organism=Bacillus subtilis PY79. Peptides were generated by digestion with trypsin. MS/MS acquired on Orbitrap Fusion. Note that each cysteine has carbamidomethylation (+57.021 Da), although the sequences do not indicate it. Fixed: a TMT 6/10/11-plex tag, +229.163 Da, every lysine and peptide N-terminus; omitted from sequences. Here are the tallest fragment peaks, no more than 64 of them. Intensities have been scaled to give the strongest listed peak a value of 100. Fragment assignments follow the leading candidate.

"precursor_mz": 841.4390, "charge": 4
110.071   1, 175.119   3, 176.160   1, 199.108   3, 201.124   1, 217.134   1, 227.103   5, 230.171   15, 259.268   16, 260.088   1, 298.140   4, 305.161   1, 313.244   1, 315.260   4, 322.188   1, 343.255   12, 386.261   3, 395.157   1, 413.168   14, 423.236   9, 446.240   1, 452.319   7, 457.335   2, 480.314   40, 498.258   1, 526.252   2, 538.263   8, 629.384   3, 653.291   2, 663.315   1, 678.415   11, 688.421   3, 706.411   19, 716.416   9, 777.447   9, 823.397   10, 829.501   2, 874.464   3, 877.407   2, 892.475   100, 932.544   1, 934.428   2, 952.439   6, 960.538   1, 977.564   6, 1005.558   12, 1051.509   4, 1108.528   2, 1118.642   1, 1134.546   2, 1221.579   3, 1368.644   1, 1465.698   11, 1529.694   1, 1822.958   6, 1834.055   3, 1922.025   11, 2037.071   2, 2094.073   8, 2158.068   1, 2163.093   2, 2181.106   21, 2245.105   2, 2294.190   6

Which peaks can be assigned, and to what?
| m/z | ion |
|---|---|
| 175.119 | y(1) +R |
| 322.188 | y(2) +F |
| 423.236 | y(3) +T |
| 538.263 | y(4) +D |
| 653.291 | y(5) +D |
| 823.397 | y(7) +GL |
| 952.439 | y(8) +E |
| 1051.509 | y(9) +V |
| 1529.694 | y(13) |
| 2158.068 | y(17) |
| 2245.105 | y(18) +S |
| 343.255 | b(1) +L |
| 480.314 | b(2) +H |
| 706.411 | b(4) +PE |
| 777.447 | b(5) +A |
| 892.475 | b(6) +D |
| 1005.558 | b(7) +L |
| 1118.642 | b(8) +I |
| 1834.055 | b(13) |
| 305.161 | y(2)-NH3 |
| 934.428 | y(8)-H2O |
| 1134.546 | y(10)-CH4SO |
| 1221.579 | y(11)-CH4SO |
| 1368.644 | y(12)-CH4SO |
| 1465.698 | y(13)-CH4SO |
| 1822.958 | y(14)-CH4SO |
| 1922.025 | y(15)-CH4SO |
| 2094.073 | y(17)-CH4SO |
| 2181.106 | y(18)-CH4SO |
| 2294.190 | y(19)-CH4SO |
| 874.464 | b(6)-H2O |
| 315.260 | a(1) |
| 452.319 | a(2) |
| 678.415 | a(4) |
| 977.564 | a(7) |
| 199.108 | internal PE-CO |
| 201.124 | internal IS |
| 227.103 | internal PE |
| 260.088 | internal SGD |
| 298.140 | internal PEA |
| 413.168 | internal PEAD |
| 457.335 | internal VK |
| 526.252 | internal PEADL |
| 629.384 | internal GDVK |
| 110.071 | imm. H |
| 230.171 | intact tag |

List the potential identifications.
LHPEADLISGDVKPFSM(+15.99)VEGLDDTFR (0.99)

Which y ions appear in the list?
y1, y2, y3, y4, y5, y7, y8, y9, y13, y17 and y18.

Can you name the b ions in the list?
b1, b2, b4, b5, b6, b7, b8 and b13.

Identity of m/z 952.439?
Ion: y(8). m/z: 952.439. Corresponds to the last 8 residues (EGLDDTFR), charge 1+.

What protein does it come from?
D-aminopeptidase (dppA, P26902), residues 71 to 96.